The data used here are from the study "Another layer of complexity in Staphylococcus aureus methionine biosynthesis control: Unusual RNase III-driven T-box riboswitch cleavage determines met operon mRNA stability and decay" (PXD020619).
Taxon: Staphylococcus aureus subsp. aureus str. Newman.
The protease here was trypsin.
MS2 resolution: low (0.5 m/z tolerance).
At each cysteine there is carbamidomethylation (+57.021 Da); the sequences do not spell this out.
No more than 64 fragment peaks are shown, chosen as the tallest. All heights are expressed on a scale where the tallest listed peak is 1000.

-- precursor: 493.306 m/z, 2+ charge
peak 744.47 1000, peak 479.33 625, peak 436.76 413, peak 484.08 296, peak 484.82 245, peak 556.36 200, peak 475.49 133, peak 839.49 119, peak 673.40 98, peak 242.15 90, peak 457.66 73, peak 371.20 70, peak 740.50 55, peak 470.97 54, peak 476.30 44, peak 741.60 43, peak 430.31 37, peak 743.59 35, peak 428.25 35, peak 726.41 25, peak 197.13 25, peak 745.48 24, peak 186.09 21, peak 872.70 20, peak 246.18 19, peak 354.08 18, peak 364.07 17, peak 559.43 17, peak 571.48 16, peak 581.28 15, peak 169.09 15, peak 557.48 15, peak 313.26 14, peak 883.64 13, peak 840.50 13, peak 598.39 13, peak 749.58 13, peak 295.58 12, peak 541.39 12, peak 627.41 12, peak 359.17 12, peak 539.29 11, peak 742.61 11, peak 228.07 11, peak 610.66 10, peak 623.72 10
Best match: IKANEALVK
Confidence: almost certain
Also possible: -
PTMs: none
Organism: Staphylococcus aureus
Stretches of unproven order: N4-E5
Ion assignments:
m/z 242.15: b(2)
m/z 430.31: y(4)
m/z 436.76: y(8)²⁺
m/z 484.08: p-H2O²⁺
m/z 556.36: b(5)
m/z 557.48: b(5) M+1
m/z 627.41: b(6)
m/z 673.40: y(6)
m/z 726.41: y(7)-H2O
m/z 740.50: b(7)
m/z 744.47: y(7)
m/z 745.48: y(7) M+1
m/z 839.49: b(8)
m/z 840.50: b(8) M+1